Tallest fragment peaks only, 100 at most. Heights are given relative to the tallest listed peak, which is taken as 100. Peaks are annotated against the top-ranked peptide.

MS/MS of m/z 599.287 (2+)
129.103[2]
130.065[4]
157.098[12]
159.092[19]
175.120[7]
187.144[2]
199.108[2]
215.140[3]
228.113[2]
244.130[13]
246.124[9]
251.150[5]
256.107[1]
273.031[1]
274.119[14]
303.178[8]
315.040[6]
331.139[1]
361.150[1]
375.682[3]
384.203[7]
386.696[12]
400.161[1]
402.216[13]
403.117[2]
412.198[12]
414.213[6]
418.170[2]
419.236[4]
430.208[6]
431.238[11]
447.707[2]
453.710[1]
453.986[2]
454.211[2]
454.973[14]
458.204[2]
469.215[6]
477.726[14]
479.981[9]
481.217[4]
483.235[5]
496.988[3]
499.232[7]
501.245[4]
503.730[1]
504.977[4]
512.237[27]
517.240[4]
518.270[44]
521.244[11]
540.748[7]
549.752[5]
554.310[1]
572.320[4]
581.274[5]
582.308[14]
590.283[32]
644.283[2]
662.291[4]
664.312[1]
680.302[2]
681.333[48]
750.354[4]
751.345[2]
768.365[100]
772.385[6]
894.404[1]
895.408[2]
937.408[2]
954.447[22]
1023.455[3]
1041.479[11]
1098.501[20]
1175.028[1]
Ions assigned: 175.120 is y1 +R; 303.178 is y2 +Q; 431.238 is y3 +Q; 518.270 is y4 +S; 681.333 is y5 +Y; 768.365 is y6 +S; 954.447 is y7 +W; 477.726 is y7^2; 1041.479 is y8 +S; 521.244 is y8^2; 1098.501 is y9 +G; 549.752 is y9^2; 157.098 is b2 +VG; 244.130 is b3 +S; 430.208 is b4 +W; 517.240 is b5 +S; 680.302 is b6 +Y; 1023.455 is b9 +SQQ; 414.213 is y3-NH3; 501.245 is y4-NH3; 664.312 is y5-NH3; 750.354 is y6-H2O; 751.345 is y6-NH3; 375.682 is y6-H2O^2; 469.215 is y7-NH3^2; 512.237 is y8-H2O^2; 540.748 is y9-H2O^2; 412.198 is b4-H2O; 499.232 is b5-H2O; 662.291 is b6-H2O; 129.103 is a2; 402.216 is a4; 590.283 is prec-H2O^2; 246.124 is int SW-CO; 256.107 is int SW-H2O; 274.119 is int SW; 331.139 is int GSW; 361.150 is int SWS; 418.170 is int GSWS; 159.092 is imm W
Leading candidate: VGSWSYSQQR
How sure: 0.99
Modified residues: none
Share of listed intensity explained: 79%
Bonds covered: 9 of 9
Neutral mass: 1196.559 Da

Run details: The sample material stems from Homo sapiens. Fragmentation = HCD.